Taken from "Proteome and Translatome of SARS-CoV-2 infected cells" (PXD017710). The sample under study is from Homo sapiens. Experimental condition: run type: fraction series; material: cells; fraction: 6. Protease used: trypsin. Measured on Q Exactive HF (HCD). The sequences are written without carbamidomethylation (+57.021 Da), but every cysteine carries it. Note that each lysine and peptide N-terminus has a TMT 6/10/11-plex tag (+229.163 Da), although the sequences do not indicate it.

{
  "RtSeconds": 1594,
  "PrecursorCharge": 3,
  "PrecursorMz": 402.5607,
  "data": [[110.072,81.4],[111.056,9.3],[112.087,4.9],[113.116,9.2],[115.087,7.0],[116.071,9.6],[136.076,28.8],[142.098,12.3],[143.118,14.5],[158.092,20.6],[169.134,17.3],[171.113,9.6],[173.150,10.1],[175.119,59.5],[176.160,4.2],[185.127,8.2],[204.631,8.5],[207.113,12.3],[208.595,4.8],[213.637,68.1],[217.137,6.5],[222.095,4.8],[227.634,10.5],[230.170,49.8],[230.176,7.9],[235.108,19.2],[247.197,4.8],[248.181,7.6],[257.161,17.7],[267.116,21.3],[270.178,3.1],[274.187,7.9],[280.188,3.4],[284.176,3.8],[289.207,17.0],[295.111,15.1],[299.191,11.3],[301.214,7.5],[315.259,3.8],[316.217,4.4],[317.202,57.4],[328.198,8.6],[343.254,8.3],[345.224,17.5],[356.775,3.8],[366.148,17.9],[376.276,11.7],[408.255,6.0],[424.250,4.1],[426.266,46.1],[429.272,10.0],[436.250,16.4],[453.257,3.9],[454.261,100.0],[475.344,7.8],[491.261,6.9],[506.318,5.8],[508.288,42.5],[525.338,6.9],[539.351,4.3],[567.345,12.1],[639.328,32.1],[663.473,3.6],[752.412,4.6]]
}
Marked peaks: 175.119 y1; 274.187 y2; 345.224 y3; 508.288 y4; 639.328 y5; 752.412 y6; 317.202 b1; 454.261 b2; 227.634 b2 2+; 567.345 b3; 284.176 b3 2+; 158.092 y1-NH3; 257.161 y2-NH3; 328.198 y3-NH3; 491.261 y4-NH3; 436.250 b2-H2O; 289.207 a1; 426.266 a2; 539.351 a3; 143.118 int. AV-CO; 171.113 int. AV; 207.113 int. YA-CO; 235.108 int. YA; 267.116 int. MY-CO; 295.111 int. MY; 366.148 int. MYA; 110.072 imm(H); 112.087 imm(R-NH3); 136.076 imm(Y); 230.170 tag ion
Putative peptide: SHLMYAVR 99%
PTMs: only the fixed ones; Error: +1.1 ppm; Bonds covered: 7 of 7; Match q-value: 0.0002; Neutral mass: 1204.660 Da; Residues whose order the peaks leave open: none